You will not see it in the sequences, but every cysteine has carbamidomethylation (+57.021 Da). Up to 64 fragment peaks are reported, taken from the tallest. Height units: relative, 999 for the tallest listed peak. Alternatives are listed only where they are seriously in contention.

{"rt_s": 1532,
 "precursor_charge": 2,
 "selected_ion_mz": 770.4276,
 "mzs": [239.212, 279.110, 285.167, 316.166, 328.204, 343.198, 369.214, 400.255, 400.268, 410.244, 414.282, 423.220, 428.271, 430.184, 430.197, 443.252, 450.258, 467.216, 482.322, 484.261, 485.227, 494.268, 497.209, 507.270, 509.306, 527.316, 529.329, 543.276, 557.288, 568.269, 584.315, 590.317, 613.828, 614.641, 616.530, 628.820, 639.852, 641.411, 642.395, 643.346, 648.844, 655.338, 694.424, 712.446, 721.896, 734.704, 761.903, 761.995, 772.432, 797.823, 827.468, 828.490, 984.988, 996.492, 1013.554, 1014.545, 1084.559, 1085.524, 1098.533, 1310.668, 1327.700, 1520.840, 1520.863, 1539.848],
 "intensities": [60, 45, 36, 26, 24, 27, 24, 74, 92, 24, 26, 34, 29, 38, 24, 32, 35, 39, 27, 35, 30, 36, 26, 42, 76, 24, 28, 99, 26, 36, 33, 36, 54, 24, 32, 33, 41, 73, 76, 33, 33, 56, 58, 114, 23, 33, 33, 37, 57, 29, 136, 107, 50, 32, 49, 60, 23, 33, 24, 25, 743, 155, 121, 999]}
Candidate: VLTGGVDAN[Deamidated]ALQRPK (0.98)
Modified residues: deamidation on N9
Molecular formula: C66H114N20O22
Calculated monoisotopic mass: 1538.8417 Da
Precursor mass error: -0.7 ppm
Matched intensity: 57%
Bond coverage: 8 of 14
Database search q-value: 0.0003
Protein match: Transcription termination factor Rho (rho, A0A0H3CG88)
Species: Caulobacter vibrioides
Neutral mass: 1538.841 Da
Order taken from the database: V1-L2, G4-V6, D7-A8, L11-Q12, P14-K15
Fragment ions: 400.268 is y3, 410.244 is b5-H2O, 507.270 is y9 2+, 509.306 is b6-H2O, 527.316 is b6, 613.828 is y12 2+, 639.852 is b13-H2O 2+, 641.411 is y5, 648.844 is b13 2+, 655.338 is y13-H2O 2+, 712.446 is y6, 761.903 is precursor-NH3 2+, 827.468 is y7, 996.492 is y9-NH3, 1013.554 is y9, 1310.668 is y13-NH3, 1327.700 is y13, 1539.848 is precursor

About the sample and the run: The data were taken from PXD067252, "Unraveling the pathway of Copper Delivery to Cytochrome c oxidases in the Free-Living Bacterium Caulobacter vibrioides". Biological source: Caulobacter vibrioides NA1000. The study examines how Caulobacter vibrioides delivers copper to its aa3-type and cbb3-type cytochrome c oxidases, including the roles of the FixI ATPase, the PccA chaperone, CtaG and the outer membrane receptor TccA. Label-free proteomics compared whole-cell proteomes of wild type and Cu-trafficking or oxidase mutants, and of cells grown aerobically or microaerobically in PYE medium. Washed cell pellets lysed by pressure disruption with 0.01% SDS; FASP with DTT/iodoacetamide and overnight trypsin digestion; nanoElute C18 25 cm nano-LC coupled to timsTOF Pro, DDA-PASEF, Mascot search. Sample conditions: strain: NA1000; material: whole cells. The sample was digested using trypsin. The measurements were made on timsTOF Pro.